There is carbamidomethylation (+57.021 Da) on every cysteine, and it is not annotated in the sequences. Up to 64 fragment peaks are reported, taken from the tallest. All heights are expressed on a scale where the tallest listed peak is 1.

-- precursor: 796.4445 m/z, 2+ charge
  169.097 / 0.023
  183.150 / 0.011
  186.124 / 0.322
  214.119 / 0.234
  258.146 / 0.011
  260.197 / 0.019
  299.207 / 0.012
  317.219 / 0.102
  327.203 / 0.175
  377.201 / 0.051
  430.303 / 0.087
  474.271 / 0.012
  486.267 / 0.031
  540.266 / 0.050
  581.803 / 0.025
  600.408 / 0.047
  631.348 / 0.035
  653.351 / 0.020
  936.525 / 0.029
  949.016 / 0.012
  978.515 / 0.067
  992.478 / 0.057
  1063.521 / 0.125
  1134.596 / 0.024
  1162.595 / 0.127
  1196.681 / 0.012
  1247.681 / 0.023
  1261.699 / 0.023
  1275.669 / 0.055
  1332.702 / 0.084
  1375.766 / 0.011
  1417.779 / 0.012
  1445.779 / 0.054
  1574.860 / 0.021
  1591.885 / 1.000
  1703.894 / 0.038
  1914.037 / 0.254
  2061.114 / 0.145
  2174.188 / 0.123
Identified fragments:
y2 +LK	260.20
y3 +G	317.22
y4 +I	430.30
y6 +AV	600.41
b4	486.27
b8	992.48
b9 +A	1063.52
b10 +V	1162.60
b10 2+	581.80
b11 +I	1275.67
b12 +G	1332.70
b13 +L	1445.78
y3-H2O	299.21
y13-H2O	1417.78
a10	1134.60
a11	1247.68
prec	1591.89
Top candidate: RDLTPFFDAVIGLK
Match probability: 99%
PTMs: none
Molecular formula: C75H118N18O20
Mass error: -1.6 ppm
Share of listed intensity explained: 53%
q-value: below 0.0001
Protein's organism: Nitrososphaera viennensis
Order not fixed by the main ion series: R1-T4, P5-D8

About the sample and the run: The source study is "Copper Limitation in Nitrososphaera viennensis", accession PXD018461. Origin (species): Nitrososphaera viennensis EN76. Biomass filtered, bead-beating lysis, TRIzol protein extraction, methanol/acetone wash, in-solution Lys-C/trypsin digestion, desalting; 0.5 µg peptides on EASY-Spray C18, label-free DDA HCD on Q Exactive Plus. Sample conditions: strain: EN76; material: cells; treatment: copper limitation (TETA chelator); time: 13 days; extract: TRIzol protein extract. The peptides come from proteins digested with trypsin. Instrument for these spectra: Q Exactive Plus. Fragments with a clear isotope pattern were recalculated as singly charged ions.